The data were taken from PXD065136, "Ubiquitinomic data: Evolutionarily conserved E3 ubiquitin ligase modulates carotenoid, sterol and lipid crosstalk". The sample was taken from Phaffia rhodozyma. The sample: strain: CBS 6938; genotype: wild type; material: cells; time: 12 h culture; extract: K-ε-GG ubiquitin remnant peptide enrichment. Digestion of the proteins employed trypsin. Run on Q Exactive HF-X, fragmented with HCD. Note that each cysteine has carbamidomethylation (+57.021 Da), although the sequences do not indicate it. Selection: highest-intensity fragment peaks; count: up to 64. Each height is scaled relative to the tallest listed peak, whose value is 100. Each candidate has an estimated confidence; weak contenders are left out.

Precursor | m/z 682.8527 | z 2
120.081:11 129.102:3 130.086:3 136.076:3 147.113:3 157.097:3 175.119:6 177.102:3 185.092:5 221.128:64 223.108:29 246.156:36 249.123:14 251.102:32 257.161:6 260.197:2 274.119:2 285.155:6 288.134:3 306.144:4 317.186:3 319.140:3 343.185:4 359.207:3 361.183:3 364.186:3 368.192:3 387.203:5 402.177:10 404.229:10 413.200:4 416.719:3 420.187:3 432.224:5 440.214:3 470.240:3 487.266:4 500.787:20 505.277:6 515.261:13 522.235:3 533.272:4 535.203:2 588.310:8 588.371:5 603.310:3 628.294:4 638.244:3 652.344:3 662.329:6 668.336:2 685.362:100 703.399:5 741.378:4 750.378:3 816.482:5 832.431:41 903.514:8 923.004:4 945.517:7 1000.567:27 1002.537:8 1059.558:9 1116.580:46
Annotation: y1 +R at 175.119; y2 +A at 246.156; y3 +D at 361.183; y6 +GGI at 588.310; y7 +P at 685.362; y7²⁺ at 343.185; y8 +F at 832.431; y8²⁺ at 416.719; y9 +L at 945.517; y10 +G at 1002.537; y11 +G at 1059.558; y12 +G at 1116.580; b2 +TF at 249.123; b3 +G at 306.144; b5 +GG at 420.187; b6 +L at 533.272; y7-NH3 at 668.336; b3-H2O at 288.134; b5-H2O at 402.177; b6-H2O at 515.261; b7-H2O at 662.329; a2 at 221.128; a6 at 505.277; internal-GGGL at 285.155; internal-FGGG at 319.140; internal-PGGID at 440.214; immonium F at 120.081
Suggested sequence: TFGGGLFPGGIDAR, probability 99%
PTMs: none
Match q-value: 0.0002
Residues the ladder does not order: T1-F2, G9-I11
Probable second peptide in the scan: SYLPSLDSGAILK, charge 2, m/z 682.38; its peaks: y1 at 147.113; b2 at 251.102; y2 at 260.197; b3 at 364.186; y6 at 588.371; y7 at 703.399; y8 at 816.482; y9 at 903.514; y10 at 1000.567